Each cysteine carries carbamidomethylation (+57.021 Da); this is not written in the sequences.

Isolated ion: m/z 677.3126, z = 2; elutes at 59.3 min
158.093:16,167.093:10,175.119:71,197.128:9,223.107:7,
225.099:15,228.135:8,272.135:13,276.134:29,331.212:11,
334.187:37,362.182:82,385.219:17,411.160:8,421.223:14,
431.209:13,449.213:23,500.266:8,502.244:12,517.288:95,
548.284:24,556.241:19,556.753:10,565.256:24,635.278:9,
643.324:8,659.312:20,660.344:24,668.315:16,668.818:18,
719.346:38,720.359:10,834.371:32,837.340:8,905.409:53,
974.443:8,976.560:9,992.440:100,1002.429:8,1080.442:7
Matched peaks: 158.09: y1-NH3, 175.12: y1, 197.13: a2, 225.10: internal HS, 331.21: y3, 334.19: a3, 362.18: b3, 411.16: internal HSAD, 431.21: b4-H2O, 449.21: b4, 500.27: y4-NH3, 502.24: b5-H2O, 517.29: y4, 565.26: y10++, 635.28: b6, 668.32: parent-H2O++, 668.82: parent-H2O++ 13C, 719.35: y6, 834.37: y7, 837.34: b8, 905.41: y8, 974.44: y9-H2O, 992.44: y9, 1080.44: b10
Best match: [-17.0265]-QLHSADSDWGVR
Probability correct: 99%
Mods: cyclisation to pyroglutamate on the N-terminus
Formula: C58H84N18O20
Calculated monoisotopic mass: 1352.6109 Da
Share of listed intensity explained: 76%
Bond coverage: 9 of 11
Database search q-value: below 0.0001
Stretches of unproven order: Q1-L2, S7-D8

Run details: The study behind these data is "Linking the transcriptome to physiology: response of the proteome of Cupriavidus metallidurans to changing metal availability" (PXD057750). Organism of origin: Cupriavidus metallidurans CH34. Peptides were generated by digestion with trypsin. Spectra were recorded on Orbitrap Exploris 480 using HCD fragmentation.